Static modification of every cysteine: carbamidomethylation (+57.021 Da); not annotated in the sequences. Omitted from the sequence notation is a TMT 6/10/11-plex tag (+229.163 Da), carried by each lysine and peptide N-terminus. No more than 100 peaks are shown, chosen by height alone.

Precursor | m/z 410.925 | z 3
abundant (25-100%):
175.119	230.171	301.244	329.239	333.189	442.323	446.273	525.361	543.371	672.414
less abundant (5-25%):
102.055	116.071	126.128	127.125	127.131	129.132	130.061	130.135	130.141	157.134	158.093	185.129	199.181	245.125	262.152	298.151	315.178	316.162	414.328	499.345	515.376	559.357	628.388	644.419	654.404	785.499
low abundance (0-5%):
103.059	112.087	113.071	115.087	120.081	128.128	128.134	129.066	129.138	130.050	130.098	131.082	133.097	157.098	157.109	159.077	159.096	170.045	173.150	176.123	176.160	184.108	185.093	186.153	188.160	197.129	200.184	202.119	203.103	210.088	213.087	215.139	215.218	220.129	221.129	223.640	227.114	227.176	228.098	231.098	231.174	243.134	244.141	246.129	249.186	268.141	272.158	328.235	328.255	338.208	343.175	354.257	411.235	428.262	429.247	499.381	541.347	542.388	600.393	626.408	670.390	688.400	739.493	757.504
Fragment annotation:
| m/z | ion |
|---|---|
| 175.12 | y1 |
| 262.15 | y2 |
| 333.19 | y3 |
| 446.27 | y4 |
| 223.64 | y4++ |
| 559.36 | y5 |
| 688.40 | y6 |
| 329.24 | b1 |
| 442.32 | b2 |
| 543.37 | b3 |
| 672.41 | b4 |
| 785.50 | b5 |
| 157.11 | y1-H2O |
| 158.09 | y1-NH3 |
| 244.14 | y2-H2O |
| 245.13 | y2-NH3 |
| 315.18 | y3-H2O |
| 316.16 | y3-NH3 |
| 428.26 | y4-H2O |
| 429.25 | y4-NH3 |
| 541.35 | y5-H2O |
| 670.39 | y6-H2O |
| 525.36 | b3-H2O |
| 654.40 | b4-H2O |
| 301.24 | a1 |
| 414.33 | a2 |
| 515.38 | a3 |
| 644.42 | a4 |
| 757.50 | a5 |
| 131.08 | int(AS-CO) |
| 157.13 | int(IA-CO) |
| 159.08 | int(AS) |
| 185.13 | int(IA) |
| 197.13 | int(LT-H2O) |
| 199.18 | int(II-CO) |
| 203.10 | int(TE-CO) |
| 213.09 | int(TE-H2O) |
| 215.14 | int(LT) |
| 227.18 | int(II) |
| 231.10 | int(TE) |
| 243.13 | int(EI) |
| 102.06 | imm. E |
| 112.09 | imm. R-NH3 |
| 230.17 | intact tag |
| 126.13 | reporter |
| 127.13 | reporter |
| 127.13 | reporter |
| 128.13 | reporter |
| 128.13 | reporter |
| 129.13 | reporter |
| 129.14 | reporter |
| 130.14 | reporter |
| 130.14 | reporter |
| 103.06 | imm. E M+1 |
| 159.10 | y1-NH3 M+1 |
| 176.12 | y1 M+1 |
| 200.18 | int(II-CO) M+1 |
| 231.17 | intact tag M+1 |
| 246.13 | y2-NH3 M+1 |
Hits:
1. VLTEIIASR | 0.99
Monoisotopic mass: 1229.7546 Da
Explained intensity: 91%
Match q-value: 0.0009
Source protein: Annexin A5 (ANXA5, P08758)
Location: 109-117
Taxon: Homo sapiens

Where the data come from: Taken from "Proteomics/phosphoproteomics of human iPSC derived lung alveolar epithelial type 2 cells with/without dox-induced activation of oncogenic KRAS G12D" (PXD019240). The sample was obtained from Homo sapiens. Conditions of this sample: strain: iPSC line with NKX2-1 GFP and SFTPC tdTomato reporters; material: iPSC-derived alveolar epithelial type 2 cells; genotype: doxycycline-inducible KRAS G12D in AAVS1; extract: whole proteome; tmt mix: doxycycline vs vehicle. The proteins were cleaved with trypsin. For these measurements the instrument was Q Exactive HF-X. The peak lists were processed by MaxQuant, which moves fragments of known charge to their 1+ m/z.